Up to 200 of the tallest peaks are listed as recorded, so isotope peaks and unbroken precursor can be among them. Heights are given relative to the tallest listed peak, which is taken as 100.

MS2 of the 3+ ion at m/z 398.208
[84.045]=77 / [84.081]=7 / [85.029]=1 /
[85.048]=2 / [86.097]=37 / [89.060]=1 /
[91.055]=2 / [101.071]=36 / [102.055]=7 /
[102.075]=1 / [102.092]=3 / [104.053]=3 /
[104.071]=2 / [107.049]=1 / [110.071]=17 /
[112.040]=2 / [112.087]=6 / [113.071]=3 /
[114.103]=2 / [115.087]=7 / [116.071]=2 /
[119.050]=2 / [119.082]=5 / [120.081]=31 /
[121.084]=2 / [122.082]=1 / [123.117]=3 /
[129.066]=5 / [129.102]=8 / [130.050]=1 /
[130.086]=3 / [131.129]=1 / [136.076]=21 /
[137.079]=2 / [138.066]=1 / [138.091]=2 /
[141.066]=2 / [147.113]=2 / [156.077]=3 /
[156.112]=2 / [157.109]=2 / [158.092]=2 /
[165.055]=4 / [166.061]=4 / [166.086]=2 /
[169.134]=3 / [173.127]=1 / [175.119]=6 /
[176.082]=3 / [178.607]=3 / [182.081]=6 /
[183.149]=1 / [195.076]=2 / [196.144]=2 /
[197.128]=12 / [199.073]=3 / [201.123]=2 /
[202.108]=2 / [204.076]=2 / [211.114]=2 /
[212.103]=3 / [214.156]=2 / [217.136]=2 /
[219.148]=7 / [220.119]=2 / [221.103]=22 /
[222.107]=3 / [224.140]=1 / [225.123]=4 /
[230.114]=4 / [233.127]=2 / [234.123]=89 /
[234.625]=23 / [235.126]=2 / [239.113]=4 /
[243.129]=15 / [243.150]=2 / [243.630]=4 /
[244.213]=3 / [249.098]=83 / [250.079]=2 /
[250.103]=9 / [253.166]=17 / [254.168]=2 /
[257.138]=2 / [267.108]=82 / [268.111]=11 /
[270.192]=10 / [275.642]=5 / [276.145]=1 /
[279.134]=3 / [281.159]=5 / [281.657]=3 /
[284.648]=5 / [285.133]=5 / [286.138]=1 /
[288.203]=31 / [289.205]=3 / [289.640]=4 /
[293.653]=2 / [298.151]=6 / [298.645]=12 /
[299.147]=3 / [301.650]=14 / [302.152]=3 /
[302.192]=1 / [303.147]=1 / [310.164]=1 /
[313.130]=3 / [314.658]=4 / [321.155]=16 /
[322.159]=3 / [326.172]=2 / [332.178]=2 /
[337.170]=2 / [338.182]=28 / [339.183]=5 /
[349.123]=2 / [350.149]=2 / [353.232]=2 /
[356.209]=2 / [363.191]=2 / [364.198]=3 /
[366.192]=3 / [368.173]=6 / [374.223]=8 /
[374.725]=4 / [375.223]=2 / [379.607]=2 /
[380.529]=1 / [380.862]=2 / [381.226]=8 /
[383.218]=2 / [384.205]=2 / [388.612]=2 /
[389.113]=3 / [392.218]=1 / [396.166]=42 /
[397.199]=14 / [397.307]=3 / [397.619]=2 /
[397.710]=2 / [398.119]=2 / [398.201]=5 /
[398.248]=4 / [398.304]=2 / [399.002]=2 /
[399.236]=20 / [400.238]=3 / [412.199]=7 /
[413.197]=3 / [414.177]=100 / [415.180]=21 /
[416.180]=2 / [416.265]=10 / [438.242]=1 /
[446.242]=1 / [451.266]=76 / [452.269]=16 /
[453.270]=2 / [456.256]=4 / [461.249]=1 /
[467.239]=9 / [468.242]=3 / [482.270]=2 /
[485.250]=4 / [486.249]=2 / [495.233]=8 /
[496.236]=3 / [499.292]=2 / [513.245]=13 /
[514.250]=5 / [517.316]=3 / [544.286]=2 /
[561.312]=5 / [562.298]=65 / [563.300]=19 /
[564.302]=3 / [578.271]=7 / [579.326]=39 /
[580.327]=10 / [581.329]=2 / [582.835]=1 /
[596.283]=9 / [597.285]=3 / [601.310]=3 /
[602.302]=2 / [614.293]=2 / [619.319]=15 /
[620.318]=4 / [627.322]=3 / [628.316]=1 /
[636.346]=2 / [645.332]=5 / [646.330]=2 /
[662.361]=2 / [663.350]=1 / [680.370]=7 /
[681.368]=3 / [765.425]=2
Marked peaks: 84.045 [imm E-H2O], 85.048 [imm E-H2O isotope], 86.097 [imm L/I], 101.071 [imm Q], 102.055 [a1], 102.075 [imm Q isotope], 110.071 [imm H], 112.087 [imm R-NH3], 120.081 [imm F], 121.084 [imm F isotope], 136.076 [imm Y], 137.079 [imm Y isotope], 173.127 [int. VT-CO], 182.081 [y1], 201.123 [int. VT], 212.103 [int. TQ-H2O], 230.114 [int. TQ], 239.113 [a2], 249.098 [b2-H2O], 250.103 [b2-H2O isotope], 257.138 [int. HF-CO], 267.108 [b2], 268.111 [b2 isotope], 270.192 [int. LR], 285.133 [int. HF], 286.138 [int. HF isotope], 298.645 [b5-H2O 2+], 299.147 [b5-H2O 2+ isotope], 321.155 [y2-NH3], 322.159 [y2-NH3 isotope], 332.178 [y5-NH3 2+], 338.182 [y2], 339.183 [y2 isotope], 384.205 [int. HFV], 396.166 [b3-H2O], 398.248 [int. QLR], 414.177 [b3], 415.180 [b3 isotope], 416.180 [b3 2nd isotope], 451.266 [y3], 452.269 [y3 isotope], 453.270 [y3 2nd isotope], 485.250 [a4], 486.249 [a4 isotope], 495.233 [b4-H2O], 496.236 [b4-H2O isotope], 513.245 [b4], 514.250 [b4 isotope], 561.312 [y4-H2O], 562.298 [y4-NH3], 563.300 [y4-NH3 isotope], 564.302 [y4-NH3 2nd isotope], 579.326 [y4], 580.327 [y4 isotope], 581.329 [y4 2nd isotope], 596.283 [b5-H2O], 597.285 [b5-H2O isotope], 614.293 [b5], 662.361 [y5-H2O], 663.350 [y5-NH3], 680.370 [y5], 681.368 [y5 isotope]
Candidates, best first:
* EHFVTQLRY [0.99]
Mods: none
Molecular formula: C55H81N15O15
Intensity explained: 61%
Cleavages seen: 7 of 8
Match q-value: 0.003
From protein: Phospholipase A and acyltransferase 4 (PLAAT4, Q9UL19)
Residues: 114-122

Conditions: Sample organism: Homo sapiens. Experimental condition: material: kidney tumour tissue; clinical group: renal cell carcinoma; extract: HLA class I immunopeptides (W6/32 immunoprecipitation); fraction: 2. The workflow contained no protease digestion step. Which instrument? Q Exactive HF.